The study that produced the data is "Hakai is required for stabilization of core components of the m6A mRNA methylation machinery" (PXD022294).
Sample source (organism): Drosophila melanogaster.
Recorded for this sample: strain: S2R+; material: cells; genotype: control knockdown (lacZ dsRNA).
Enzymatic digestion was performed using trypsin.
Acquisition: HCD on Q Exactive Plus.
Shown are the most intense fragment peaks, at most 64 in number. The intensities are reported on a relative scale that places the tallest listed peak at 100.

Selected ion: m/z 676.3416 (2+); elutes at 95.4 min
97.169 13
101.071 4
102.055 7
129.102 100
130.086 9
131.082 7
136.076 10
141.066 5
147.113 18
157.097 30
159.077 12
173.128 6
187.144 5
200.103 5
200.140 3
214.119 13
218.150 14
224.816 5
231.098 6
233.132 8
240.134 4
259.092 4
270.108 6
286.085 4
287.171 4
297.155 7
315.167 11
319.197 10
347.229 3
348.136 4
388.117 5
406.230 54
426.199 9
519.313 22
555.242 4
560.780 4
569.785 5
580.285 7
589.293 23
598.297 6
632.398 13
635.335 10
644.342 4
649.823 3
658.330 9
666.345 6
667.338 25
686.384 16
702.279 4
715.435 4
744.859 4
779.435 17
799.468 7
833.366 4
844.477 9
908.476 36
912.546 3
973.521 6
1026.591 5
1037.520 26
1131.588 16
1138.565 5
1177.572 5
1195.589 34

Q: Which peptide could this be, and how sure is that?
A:
1) GVGTEEM(+15.99)LISTAK (confident)

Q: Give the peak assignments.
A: 129.102 = a2; 406.230 = y4; 908.476 = y8; 1195.589 = y11; 157.097 = b2; 1037.520 = y9; 667.338 = precursor-H2O++; 589.293 = y11-H2O++; 519.313 = y5; 147.113 = y1; 779.435 = y7; 1131.588 = y11-CH4SO; 218.150 = y2; 214.119 = b3; 632.398 = y6; 159.077 = int GT; 315.167 = b4; 319.197 = y3; 844.477 = y8-CH4SO; 426.199 = b5-H2O; 130.086 = y1-NH3; 131.082 = int GT-CO; 102.055 = imm. E; 297.155 = b4-H2O; 598.297 = y11++; 231.098 = int TE; 973.521 = y9-CH4SO; 1177.572 = y11-H2O; 569.785 = y10++; 1138.565 = y10; 141.066 = int GT-H2O; 555.242 = b6-H2O; 287.171 = a4; 833.366 = b8; 715.435 = y7-CH4SO; 702.279 = b7-H2O; 259.092 = int EE; 560.780 = y10-H2O++; 644.342 = precursor-CH4SO++; 200.140 = y2-H2O

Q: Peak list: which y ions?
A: y1, y2, y3, y4, y5, y6, y7, y8, y9, y10 and y11.